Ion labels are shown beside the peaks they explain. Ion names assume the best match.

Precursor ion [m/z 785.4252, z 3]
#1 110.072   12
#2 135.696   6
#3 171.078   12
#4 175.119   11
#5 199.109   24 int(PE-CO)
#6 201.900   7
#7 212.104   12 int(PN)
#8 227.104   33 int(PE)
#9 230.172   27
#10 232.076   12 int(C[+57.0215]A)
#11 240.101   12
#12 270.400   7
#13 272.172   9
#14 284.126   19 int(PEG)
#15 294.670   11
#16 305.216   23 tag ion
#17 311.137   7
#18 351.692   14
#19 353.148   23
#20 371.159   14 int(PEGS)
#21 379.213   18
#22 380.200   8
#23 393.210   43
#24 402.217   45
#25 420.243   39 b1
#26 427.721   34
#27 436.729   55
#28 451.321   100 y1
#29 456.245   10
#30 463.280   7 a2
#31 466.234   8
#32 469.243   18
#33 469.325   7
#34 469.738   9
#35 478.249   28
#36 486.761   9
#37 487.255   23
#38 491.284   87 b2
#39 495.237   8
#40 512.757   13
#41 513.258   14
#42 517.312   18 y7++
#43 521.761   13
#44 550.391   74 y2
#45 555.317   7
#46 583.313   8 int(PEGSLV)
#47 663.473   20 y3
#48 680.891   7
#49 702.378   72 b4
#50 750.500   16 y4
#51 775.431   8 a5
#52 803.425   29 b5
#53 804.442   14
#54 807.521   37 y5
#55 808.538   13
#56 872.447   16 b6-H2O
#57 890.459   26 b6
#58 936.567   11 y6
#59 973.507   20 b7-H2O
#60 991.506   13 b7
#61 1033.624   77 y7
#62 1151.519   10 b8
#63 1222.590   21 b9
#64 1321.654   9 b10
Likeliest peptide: [+304.2071]-DAPNTSTC[+57.0215]AVPEGSLVK[+304.2071]
Confidence: high
Mods: a TMTpro tag on the N-terminus, carbamidomethylation on C8 and a TMTpro tag on K17
Formula: C88[13C]14H170N22[15N]4O34S
Monoisotopic mass: 2353.2445 Da
Explained intensity: 60%
Bond coverage: 15 of 16
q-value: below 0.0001
Protein match: G protein-regulated inducer of neurite outgrowth 3 (Gprin3, Q8BWS5)
Protein positions: 139-155

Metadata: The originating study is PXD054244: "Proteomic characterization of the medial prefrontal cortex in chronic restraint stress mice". Sample from Mus musculus. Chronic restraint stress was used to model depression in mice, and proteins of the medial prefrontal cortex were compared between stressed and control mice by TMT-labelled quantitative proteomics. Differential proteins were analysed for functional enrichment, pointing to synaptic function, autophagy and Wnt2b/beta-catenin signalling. The sample: material: medial prefrontal cortex. Protease for the digest: trypsin. Spectrometer: Orbitrap Fusion Lumos.